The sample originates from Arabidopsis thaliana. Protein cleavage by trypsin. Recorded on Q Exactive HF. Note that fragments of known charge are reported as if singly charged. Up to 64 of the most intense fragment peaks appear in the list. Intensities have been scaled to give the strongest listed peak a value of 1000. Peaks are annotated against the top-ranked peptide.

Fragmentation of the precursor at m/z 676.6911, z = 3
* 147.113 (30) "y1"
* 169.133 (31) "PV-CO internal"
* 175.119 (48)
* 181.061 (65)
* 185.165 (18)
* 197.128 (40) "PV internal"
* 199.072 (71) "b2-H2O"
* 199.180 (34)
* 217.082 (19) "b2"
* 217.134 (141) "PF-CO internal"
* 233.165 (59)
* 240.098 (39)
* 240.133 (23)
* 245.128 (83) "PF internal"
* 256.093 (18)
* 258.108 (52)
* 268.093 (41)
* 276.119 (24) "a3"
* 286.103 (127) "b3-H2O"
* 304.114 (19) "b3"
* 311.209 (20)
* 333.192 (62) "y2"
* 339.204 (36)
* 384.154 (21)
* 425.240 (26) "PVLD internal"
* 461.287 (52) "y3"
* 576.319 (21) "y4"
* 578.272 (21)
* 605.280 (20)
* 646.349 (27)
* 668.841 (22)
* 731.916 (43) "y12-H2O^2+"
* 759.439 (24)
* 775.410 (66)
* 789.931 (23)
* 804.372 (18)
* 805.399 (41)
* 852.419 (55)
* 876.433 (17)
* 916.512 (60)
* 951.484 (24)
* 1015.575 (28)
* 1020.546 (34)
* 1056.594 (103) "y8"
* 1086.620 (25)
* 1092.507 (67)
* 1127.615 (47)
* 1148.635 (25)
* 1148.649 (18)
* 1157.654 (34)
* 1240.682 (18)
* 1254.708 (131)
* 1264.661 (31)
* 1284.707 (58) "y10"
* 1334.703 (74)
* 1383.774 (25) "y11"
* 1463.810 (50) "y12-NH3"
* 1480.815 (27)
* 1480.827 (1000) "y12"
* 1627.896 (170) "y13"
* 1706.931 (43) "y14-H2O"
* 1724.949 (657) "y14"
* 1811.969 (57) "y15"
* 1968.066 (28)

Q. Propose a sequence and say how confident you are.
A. [+42.0106]-SSSPFPVLDNRPIDKWK, 0.99

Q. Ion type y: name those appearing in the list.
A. y1, y2, y3, y4, y8, y10, y11, y12, y13, y14 and y15.

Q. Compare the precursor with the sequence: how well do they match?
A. Computed m/z 676.6898, giving +1.9 ppm error.

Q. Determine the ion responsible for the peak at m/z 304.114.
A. The signal at m/z 304.114 is annotated b3: the first 3 residues (SSS), charge 1+.